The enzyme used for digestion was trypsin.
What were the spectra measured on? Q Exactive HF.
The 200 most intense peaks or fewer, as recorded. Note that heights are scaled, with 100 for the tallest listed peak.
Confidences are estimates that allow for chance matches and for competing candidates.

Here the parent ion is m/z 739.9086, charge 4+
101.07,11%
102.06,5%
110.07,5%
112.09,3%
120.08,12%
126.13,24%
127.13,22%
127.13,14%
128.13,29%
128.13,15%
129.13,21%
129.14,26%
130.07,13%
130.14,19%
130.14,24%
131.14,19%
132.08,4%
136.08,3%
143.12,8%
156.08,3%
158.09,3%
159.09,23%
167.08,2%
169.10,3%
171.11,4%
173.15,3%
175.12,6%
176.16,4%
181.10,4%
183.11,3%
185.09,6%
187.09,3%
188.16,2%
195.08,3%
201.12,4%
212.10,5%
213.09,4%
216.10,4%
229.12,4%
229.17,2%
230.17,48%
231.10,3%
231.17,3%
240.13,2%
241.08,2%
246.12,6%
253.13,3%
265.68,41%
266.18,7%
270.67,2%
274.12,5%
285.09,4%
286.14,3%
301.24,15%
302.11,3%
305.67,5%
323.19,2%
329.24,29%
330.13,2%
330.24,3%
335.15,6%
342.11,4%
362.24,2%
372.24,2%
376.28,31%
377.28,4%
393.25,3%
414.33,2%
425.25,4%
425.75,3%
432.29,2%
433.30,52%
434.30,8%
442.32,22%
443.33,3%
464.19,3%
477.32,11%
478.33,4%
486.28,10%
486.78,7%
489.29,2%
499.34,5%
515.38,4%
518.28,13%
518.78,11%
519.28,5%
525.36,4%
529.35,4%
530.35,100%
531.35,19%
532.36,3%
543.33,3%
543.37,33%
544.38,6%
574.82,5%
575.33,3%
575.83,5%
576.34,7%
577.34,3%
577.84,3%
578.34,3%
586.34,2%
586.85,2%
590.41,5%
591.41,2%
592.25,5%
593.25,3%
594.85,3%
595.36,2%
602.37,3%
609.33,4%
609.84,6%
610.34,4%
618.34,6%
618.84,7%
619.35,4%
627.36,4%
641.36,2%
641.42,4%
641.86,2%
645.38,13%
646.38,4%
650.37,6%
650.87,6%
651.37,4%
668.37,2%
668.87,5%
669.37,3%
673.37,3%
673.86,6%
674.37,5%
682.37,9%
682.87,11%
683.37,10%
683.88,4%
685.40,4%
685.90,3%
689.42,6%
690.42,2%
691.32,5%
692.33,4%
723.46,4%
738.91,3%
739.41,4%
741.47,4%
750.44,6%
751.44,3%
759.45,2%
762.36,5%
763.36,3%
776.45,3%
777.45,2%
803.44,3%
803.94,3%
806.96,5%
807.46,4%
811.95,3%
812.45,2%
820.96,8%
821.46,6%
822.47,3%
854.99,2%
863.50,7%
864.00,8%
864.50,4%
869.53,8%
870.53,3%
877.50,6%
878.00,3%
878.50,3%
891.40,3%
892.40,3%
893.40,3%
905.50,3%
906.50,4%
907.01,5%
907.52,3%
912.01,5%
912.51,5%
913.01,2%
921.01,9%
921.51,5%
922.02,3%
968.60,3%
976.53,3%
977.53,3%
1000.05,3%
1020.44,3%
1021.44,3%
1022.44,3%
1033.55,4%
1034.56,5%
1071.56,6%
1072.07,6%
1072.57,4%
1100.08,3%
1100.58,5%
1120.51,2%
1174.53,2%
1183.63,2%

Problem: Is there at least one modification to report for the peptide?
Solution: Yes - a TMT 6/10/11-plex tag on the N-terminus and a TMT 6/10/11-plex tag on K23.

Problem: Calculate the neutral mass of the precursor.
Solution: 2955.605 Da. Working: subtract the proton mass 1.00728 from the m/z, then multiply by 4.

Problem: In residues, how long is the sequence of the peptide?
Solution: 23 residues in total.

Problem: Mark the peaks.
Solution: y(1)+ +K[+229.1629] = 376.28; y(2)+ +G = 433.30; y(3)+ +P = 530.35; y(3)++ = 265.68; y(4)+ +D = 645.38; y(4)++ = 323.19; b(1)+ +[+229.1629]-V = 329.24; b(2)+ +L = 442.32; b(3)+ +T = 543.37; b(6)+ +PTQ = 869.53; b(7)+ +V = 968.60; b(10)++ +MNR = 685.40; b(13)++ +PSS = 820.96; b(14)++ +I = 877.50; b(15)++ +S = 921.01; b(17)++ +WD = 1071.56; b(18)++ +G = 1100.08; b(3)-H2O+ = 525.36; b(5)-H2O+ = 723.46; b(13)-H2O++ = 811.95; b(15)-H2O++ = 912.01; a(1)+ = 301.24; a(2)+ = 414.33; a(3)+ = 515.38; GL-CO internal = 143.12; PS-H2O internal = 167.08; GL internal = 171.11; SI-H2O internal = 183.11; PS internal = 185.09; SI internal = 201.12; DP internal = 213.09; LD internal = 229.12; SW-CO internal = 246.12; SW internal = 274.12; DGL internal = 286.14; WD internal = 302.11; imm Q = 101.07; imm R-NH3 = 112.09; imm W = 159.09; cleaved tag = 230.17; reporter = 126.13; reporter = 127.13; reporter = 127.13; reporter = 128.13; reporter = 128.13; reporter = 129.13; reporter = 129.14; reporter = 130.14; reporter = 130.14; reporter = 131.14; cleaved tag isotope = 231.17; y(3)++ isotope = 266.18; b(1)+ isotope = 330.24; y(1)+ isotope = 377.28; y(2)+ isotope = 434.30; b(2)+ isotope = 443.33; y(3)+ isotope = 531.35; y(3)+ 2nd isotope = 532.36; b(3)+ isotope = 544.38; y(4)+ isotope = 646.38; b(10)++ isotope = 685.90; b(13)-H2O++ isotope = 812.45; b(13)++ isotope = 821.46; b(14)++ isotope = 878.00; b(14)++ 2nd isotope = 878.50; b(15)-H2O++ isotope = 912.51; b(15)-H2O++ 2nd isotope = 913.01; b(15)++ isotope = 921.51; b(15)++ 2nd isotope = 922.02; b(17)++ isotope = 1072.07; b(17)++ 2nd isotope = 1072.57; b(18)++ isotope = 1100.58

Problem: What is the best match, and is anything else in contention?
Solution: [+229.1629]-VLTPTQVMNRPSSISWDGLDPGK[+229.1629] (99%)
Another precursor seems to contribute: [+229.1629]-AAFGLSEAGFNTAC[+57.0215]LTK[+229.1629] (3+, m/z 739.40): b(2)+ = 372.24; y(2)+ = 477.32; b(4)+ = 576.34; y(3)+ = 590.41; b(5)+ = 689.42; y(4)+ = 750.44; b(6)+ = 776.45; b(7)+ = 905.50; b(8)+ = 976.53; b(9)+ = 1033.55